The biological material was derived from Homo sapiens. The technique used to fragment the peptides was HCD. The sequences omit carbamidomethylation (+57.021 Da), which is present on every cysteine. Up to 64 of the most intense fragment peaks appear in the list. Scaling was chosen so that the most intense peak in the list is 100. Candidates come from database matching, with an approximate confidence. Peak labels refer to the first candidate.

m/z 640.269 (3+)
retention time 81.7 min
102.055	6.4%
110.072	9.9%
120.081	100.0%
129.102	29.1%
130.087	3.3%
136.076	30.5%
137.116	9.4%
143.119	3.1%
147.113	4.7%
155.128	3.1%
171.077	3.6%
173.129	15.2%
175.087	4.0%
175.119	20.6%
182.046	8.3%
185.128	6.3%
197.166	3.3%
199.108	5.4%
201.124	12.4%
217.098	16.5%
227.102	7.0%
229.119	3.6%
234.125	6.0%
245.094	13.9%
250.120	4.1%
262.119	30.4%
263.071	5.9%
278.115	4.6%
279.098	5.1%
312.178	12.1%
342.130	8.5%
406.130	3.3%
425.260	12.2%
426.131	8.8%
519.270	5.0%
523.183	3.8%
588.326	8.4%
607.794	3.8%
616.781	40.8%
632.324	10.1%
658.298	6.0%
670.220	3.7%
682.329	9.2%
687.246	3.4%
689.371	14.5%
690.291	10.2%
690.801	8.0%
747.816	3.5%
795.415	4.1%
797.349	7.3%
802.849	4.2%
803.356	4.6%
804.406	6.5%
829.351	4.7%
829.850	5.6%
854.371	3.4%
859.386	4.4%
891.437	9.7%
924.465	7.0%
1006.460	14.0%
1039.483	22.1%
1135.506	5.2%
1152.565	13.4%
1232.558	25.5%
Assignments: 175.119 y1 +R; 312.178 y2 +H; 425.260 y3 +L; 588.326 y4 +Y; 689.371 y5 +T; 804.406 y6 +D; 891.437 y7 +S; 1006.460 y8 +D; 1135.506 y9 +E; 1232.558 y10 +P; 616.781 y10++; 690.291 y11++ +M[+15.9949]; 747.816 y12++ +D; 829.351 y13++ +Y; 262.119 b2 +FN; 687.246 b5 +YDM[+15.9949]; 658.298 y11-CH4SO++; 797.349 y13-CH4SO++; 245.094 b2-NH3; 523.183 b4-NH3; 670.220 b5-NH3; 234.125 a2; 199.108 internal-PE-CO; 227.102 internal-PE; 250.120 internal-NY-CO; 263.071 internal-DM[+15.9949]; 278.115 internal-NY; 279.098 internal-YD; 342.130 internal-PED; 426.131 internal-YDM[+15.9949]; 102.055 imm(E); 110.072 imm(H); 120.081 imm(F); 136.076 imm(Y); 829.850 y13++ M+1
Top candidate: FNYDM[+15.9949]PEDSDTYLHR - high
Molecular formula: C83H115N21O30S
Bond coverage: 13 of 14